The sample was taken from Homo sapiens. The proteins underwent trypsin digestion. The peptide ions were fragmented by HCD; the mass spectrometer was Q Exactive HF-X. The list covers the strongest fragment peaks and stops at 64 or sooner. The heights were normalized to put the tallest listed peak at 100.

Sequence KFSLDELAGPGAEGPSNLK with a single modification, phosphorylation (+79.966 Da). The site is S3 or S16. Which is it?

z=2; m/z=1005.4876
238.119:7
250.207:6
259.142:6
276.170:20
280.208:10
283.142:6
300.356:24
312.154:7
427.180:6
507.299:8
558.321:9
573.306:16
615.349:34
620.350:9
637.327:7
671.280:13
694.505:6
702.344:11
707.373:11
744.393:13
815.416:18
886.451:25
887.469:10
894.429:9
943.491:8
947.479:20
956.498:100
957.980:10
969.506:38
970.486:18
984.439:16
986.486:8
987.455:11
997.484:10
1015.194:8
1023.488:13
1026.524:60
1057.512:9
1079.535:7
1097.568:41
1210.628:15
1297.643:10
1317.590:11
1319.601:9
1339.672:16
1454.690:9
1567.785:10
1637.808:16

The signal assigned to y6 at 615.349, y10 at 969.506 and y11 at 1026.524 is compatible with S3 and not with S16. Localized to S3: KFS(+79.97)LDELAGPGAEGPSNLK.

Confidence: 0.99
What each peak is: 259.142: b2-NH3, 276.170: b2, 558.321: y5, 573.306: b5-H3PO4, 615.349: y6, 671.280: b5, 702.344: b6-H3PO4, 744.393: y7, 815.416: y8, 886.451: b8-H3PO4, 943.491: b9-H3PO4, 956.498: precursor-H3PO4^2+, 969.506: y10, 984.439: b8, 1026.524: y11, 1079.535: y12-H2O, 1097.568: y12, 1210.628: y13, 1297.643: b13-H3PO4, 1339.672: y14, 1454.690: y15, 1567.785: y16